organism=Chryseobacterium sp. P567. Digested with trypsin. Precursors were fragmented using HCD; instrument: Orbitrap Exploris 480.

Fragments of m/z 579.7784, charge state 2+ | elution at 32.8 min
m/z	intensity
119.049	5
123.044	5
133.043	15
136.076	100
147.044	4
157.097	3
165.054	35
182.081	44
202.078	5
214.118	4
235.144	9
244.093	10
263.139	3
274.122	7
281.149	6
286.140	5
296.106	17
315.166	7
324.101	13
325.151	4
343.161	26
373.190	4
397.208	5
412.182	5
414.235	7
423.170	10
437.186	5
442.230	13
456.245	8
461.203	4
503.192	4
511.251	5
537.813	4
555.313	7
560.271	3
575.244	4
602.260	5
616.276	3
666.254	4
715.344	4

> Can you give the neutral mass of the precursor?
1157.542 Da, from (m/z − 1.00728) × 2.

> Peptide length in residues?
Residues: 10.

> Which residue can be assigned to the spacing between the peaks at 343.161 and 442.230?
The residue matching the gap of 99.069 is valine (V), residue mass 99.068.

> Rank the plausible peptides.
VGGEVIC[Carbamidomethyl]YVY 99%

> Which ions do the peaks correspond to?
y1 182.08, y2 281.15, b2 157.10, b3 214.12, b4 343.16, b5 442.23, b6 555.31, b7 715.34, y2-H2O 263.14, b4-H2O 325.15, a4 315.17, a5 414.24, GGE internal 244.09, IC[Carbamidomethyl] internal 274.12, GEV internal 286.14, C[Carbamidomethyl]Y-CO internal 296.11, C[Carbamidomethyl]Y internal 324.10, VIC[Carbamidomethyl] internal 373.19, C[Carbamidomethyl]YV internal 423.17, IC[Carbamidomethyl]Y internal 437.19, Imm-C(cam) 133.04, Imm-Y 136.08

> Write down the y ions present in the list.
y1 and y2.